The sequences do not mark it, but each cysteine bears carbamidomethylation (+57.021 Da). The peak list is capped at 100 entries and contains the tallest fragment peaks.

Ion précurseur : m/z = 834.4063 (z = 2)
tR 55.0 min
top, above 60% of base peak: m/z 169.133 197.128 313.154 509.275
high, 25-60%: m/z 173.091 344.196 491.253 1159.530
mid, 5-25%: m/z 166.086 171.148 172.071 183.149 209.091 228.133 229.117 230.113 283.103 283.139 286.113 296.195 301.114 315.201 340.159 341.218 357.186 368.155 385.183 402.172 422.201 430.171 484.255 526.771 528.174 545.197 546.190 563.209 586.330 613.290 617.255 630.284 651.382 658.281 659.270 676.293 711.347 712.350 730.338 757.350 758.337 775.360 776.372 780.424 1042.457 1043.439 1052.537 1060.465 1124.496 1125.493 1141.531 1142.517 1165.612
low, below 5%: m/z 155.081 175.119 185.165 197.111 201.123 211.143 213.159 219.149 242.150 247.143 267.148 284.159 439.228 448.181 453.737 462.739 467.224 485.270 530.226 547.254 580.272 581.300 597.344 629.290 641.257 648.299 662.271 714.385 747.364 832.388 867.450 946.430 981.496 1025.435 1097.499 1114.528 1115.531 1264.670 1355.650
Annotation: y2 = 313.154; internal-VP = 197.128; internal-VP-28 = 169.133; y4 = 509.275; internal-PVF = 344.196; b11 = 1159.530; b5-18 = 545.197; b11-17 = 1142.517; internal-VGNN = 385.183; b7 = 775.360; b10 = 1060.465; b7-17 = 758.337; b11-18 = 1141.531; y1 = 166.086; b6-18 = 658.281; b10-17 = 1043.439; b6 = 676.293; b6-17 = 659.270; internal-GNN = 286.113; b3-18 = 283.103; b7-18 = 757.350; b5 = 563.209; b10-18 = 1042.457; b3 = 301.114; b4-18 = 430.171; internal-VPV = 296.195; internal-DL = 229.117; internal-GN = 172.071; internal-DL-28 = 201.123; internal-VF = 247.143; internal-LV = 213.159; b9 = 946.430; internal-LV-28 = 185.165; internal-VF-28 = 219.149; a7 = 747.364; b13 = 1355.650; b8 = 832.388; b4 = 448.181; a6 = 648.299
Peptide matches:
1. EGNFDLVGNNVPVFF | high, 99%
Modified residues: none; Molecular formula: C78H110N18O23; Mass error: -0.6 ppm; Bonds covered: 11 of 14; Neutral mass: 1666.798 Da; Cleavage: one end was not made by the enzyme; Stretches of unproven order: E1-N3, P12-V13

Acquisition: The sample analysed here came from Nicotiana benthamiana. Sample conditions: material: leaf; treatment: AZD-8055 (TOR inhibitor); dose: 10 µM. enzyme=trypsin. Instrument: Q Exactive (fragmentation by HCD).